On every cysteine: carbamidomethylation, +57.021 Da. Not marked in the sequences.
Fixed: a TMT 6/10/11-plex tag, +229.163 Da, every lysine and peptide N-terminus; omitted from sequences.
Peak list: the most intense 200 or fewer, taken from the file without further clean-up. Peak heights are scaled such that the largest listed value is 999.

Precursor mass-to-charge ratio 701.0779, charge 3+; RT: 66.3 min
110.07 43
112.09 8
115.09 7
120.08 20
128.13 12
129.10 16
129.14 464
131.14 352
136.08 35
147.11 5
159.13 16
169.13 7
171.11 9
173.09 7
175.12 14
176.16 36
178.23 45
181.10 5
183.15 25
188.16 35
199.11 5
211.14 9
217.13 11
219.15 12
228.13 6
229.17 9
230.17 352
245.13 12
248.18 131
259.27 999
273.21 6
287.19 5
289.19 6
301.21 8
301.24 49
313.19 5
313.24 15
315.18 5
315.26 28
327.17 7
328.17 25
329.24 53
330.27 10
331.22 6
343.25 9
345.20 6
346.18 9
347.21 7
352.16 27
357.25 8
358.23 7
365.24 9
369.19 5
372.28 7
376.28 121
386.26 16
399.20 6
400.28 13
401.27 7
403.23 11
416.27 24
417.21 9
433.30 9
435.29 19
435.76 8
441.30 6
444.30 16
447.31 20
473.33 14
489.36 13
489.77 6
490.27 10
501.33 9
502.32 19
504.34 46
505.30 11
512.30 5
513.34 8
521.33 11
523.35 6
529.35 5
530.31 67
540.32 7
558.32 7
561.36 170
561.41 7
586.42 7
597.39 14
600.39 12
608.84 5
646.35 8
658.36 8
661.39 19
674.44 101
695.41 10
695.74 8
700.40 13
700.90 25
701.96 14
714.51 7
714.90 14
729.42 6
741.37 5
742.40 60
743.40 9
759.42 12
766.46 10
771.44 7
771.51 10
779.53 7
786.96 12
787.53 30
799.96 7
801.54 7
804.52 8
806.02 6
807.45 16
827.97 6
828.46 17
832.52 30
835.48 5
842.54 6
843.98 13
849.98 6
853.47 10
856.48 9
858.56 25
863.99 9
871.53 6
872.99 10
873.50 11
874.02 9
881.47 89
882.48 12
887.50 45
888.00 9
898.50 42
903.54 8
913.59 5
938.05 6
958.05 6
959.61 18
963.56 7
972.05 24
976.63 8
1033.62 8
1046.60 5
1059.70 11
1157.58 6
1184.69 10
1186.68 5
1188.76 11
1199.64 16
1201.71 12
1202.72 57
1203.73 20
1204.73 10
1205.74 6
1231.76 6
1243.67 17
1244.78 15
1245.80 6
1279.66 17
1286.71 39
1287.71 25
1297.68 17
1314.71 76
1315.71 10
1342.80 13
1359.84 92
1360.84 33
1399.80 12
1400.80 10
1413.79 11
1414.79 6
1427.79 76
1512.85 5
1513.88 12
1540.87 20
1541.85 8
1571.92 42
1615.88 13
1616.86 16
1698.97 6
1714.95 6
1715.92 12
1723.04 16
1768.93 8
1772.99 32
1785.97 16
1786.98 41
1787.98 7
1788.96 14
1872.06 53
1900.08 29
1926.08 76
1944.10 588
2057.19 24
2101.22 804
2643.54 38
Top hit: VSNPDRPFTAIIGGAK
Confidence: very high, 99%
Mods: only the fixed ones | Mass error: +1.0 ppm | Bond coverage: 13 of 15 | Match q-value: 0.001 | Organism: Bacillus subtilis | Measured neutral mass: 2100.212 Da | Specificity: one end was not made by the enzyme | Stretches of unproven order: P4-D5, P7-F8
Fragment assignments: [(376.28, "y1"), (447.31, "y2"), (504.34, "y3"), (561.36, "y4"), (674.44, "y5"), (787.53, "y6"), (858.56, "y7"), (959.61, "y8"), (1359.84, "y11"), (1571.92, "y13"), (1772.99, "y15"), (329.24, "b1"), (416.27, "b2"), (530.31, "b3"), (742.40, "b5"), (898.50, "b6"), (1243.67, "b9"), (1314.71, "b10"), (1427.79, "b11"), (1540.87, "b12"), (827.97, "b14^2"), (1342.80, "y11-NH3"), (729.42, "y12-NH3^2"), (512.30, "b3-H2O"), (881.47, "b6-NH3"), (489.77, "b7-NH3^2"), (1297.68, "b10-NH3"), (301.24, "a1"), (502.32, "a3"), (1286.71, "a10"), (1399.80, "a11"), (2101.22, "parent"), (228.13, "int(IGG)"), (328.17, "int(PFT-H2O)"), (346.18, "int(PFT)"), (369.19, "int(PDR)"), (417.21, "int(PFTA)"), (112.09, "imm. R-NH3"), (120.08, "imm. F"), (230.17, "cleaved tag"), (128.13, "reporter"), (129.14, "reporter"), (131.14, "reporter"), (743.40, "b5 13C"), (882.48, "b6-NH3 13C"), (1287.71, "a10 13C"), (1315.71, "b10 13C"), (1360.84, "y11 13C"), (1400.80, "a11 13C")]

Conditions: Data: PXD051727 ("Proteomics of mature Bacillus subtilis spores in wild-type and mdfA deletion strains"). Material from Bacillus subtilis PY79 was analysed. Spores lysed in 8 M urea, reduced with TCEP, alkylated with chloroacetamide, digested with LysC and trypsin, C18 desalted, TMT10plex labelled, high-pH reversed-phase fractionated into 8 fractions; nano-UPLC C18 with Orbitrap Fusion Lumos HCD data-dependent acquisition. Sample conditions: strain: PY79; material: mature spores; extract: high pH reversed-phase peptide fraction; fraction: 7. The digest was prepared with trypsin.